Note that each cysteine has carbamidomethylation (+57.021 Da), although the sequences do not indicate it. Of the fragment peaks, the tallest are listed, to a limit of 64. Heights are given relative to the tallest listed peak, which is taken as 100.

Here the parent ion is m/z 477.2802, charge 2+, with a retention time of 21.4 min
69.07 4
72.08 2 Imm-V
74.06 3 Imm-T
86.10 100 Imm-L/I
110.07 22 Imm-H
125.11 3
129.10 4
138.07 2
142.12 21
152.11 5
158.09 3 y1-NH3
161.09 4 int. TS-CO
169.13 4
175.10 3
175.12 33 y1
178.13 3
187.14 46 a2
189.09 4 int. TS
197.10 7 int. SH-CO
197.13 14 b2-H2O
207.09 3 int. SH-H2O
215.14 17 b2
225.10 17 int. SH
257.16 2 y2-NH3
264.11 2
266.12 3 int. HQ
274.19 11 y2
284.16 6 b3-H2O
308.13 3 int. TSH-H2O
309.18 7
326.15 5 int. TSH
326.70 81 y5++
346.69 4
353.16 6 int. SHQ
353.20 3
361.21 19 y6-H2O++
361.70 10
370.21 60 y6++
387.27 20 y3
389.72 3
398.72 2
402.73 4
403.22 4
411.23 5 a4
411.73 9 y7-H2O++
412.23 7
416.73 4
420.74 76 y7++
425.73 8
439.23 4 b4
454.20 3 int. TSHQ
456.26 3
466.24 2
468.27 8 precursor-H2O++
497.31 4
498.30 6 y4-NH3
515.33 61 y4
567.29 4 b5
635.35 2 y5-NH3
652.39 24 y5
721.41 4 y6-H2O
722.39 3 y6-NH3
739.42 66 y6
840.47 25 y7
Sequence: ITSHQLVR
Probability correct: 99%
Modifications: none; Bond coverage: 7 of 7; Species: Bacillus atrophaeus; Measured neutral mass: 952.546 Da; Stretches of unproven order: none

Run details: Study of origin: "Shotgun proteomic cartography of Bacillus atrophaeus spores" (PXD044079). Material from Bacillus atrophaeus ATCC 9372 was analysed. The sample: strain: ATCC 9372; material: spores; extract: SDS-PAGE single band, trypsin digest. Proteins were subjected to digestion with trypsin. The spectra were recorded on Q Exactive HF.